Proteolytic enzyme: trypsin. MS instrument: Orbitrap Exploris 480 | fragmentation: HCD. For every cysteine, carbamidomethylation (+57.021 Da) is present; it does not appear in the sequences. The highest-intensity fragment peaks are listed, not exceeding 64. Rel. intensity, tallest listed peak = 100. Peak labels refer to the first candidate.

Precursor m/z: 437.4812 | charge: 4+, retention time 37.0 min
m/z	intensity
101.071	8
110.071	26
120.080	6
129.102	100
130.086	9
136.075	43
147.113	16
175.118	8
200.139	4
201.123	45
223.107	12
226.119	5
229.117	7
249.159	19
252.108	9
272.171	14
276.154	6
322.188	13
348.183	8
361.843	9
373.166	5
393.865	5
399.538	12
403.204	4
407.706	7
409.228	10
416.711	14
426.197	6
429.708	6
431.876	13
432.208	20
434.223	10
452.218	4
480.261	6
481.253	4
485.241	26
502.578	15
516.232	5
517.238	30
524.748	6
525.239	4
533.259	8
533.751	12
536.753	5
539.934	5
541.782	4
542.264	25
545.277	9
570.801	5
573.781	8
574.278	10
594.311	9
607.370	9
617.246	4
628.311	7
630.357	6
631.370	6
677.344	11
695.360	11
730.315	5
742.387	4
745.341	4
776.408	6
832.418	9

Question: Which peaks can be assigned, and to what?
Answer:
* 147.113 = y(1) +K
* 276.154 = y(2) +E
* 434.223 = y(4) +SA
* 677.344 = y(6) +DK
* 776.408 = y(7) +V
* 570.801 = y(10)++ +HNL
* 628.311 = y(11)++ +D
* 502.578 = y(13)+++ +SY
* 545.277 = y(14)+++ +K
* 429.708 = b(7)++
* 129.102 = y(1)-H2O
* 130.086 = y(1)-NH3
* 110.071 = imm. H
* 136.075 = imm. Y

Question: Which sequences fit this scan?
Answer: LKSYDHNLVDKSAEK
Certainty: 99%
Next best: none in contention